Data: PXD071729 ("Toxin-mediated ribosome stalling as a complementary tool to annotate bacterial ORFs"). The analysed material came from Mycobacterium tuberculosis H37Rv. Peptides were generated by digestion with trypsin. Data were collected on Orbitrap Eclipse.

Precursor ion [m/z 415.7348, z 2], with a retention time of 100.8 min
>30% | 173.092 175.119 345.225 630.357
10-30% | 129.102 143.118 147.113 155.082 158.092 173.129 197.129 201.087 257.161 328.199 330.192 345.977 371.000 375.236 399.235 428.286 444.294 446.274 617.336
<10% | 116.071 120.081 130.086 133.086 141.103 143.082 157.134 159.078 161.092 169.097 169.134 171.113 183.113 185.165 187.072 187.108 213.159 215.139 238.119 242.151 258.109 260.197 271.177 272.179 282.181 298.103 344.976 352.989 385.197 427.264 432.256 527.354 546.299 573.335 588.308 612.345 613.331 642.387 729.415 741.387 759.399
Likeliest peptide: TSDVPAIK (90%)
Mods: none
Elemental formula: C36H63N9O13
Share of listed intensity explained: 11%
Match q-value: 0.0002
From protein: Amino-acid acetyltransferase (argA, O33289)
Residues: 17-24
What each peak is: 129.102 (y1-H2O), 130.086 (y1-NH3), 147.113 (y1), 161.092 (a2), 260.197 (y2), 428.286 (y4), 527.354 (y5), 642.387 (y6), 729.415 (y7)
Probable second peptide in the scan: AEGEVGLR, charge 2, m/z 415.72; its peaks: 175.119 (y1), 201.087 (b2), 258.109 (b3), 345.225 (y3), 444.294 (y4), 573.335 (y5), 630.357 (y6), 759.399 (y7)